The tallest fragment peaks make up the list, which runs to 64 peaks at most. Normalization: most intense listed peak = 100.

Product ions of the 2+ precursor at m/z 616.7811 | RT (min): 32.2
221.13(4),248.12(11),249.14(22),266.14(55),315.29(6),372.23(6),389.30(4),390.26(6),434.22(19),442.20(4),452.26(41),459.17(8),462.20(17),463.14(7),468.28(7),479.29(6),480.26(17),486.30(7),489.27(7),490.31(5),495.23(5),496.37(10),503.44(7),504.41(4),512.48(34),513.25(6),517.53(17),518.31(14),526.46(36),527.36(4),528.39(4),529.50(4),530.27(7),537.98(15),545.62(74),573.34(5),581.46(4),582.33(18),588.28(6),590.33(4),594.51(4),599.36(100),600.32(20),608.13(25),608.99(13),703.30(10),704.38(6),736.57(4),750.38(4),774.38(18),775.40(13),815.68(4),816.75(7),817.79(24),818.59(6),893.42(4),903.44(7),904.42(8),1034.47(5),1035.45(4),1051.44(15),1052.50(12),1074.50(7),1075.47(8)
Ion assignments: 489.27 (y4) | 588.28 (y5) | 703.30 (y6) | 774.38 (y7) | 903.44 (y8) | 452.26 (y8++) | 1074.50 (y10) | 537.98 (y10++) | 573.34 (y11++) | 459.17 (b5) | 530.27 (b6) | 1051.44 (b11) | 526.46 (b11++) | 442.20 (b5-NH3) | 1034.47 (b11-NH3) | 704.38 (y6 iso1) | 1035.45 (b11-NH3 iso1) | 1052.50 (b11 iso1)
Plausible peptides:
* SAGNEADVHGIY, very high, 99%
Molecular formula: C52H77N15O20 | Calculated monoisotopic mass: 1231.5469 Da | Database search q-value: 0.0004 | Neutral mass: 1231.548 Da

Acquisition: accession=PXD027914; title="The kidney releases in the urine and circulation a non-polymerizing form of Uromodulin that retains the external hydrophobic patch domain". Species of origin: Homo sapiens. Experimental condition: method: Orbitrap Fusion Lumos, chymotrypsin digest, CID. enzyme=chymotrypsin. Fragment ions were generated by CID. Fragments were measured at unit resolution, so match them within 0.5 m/z.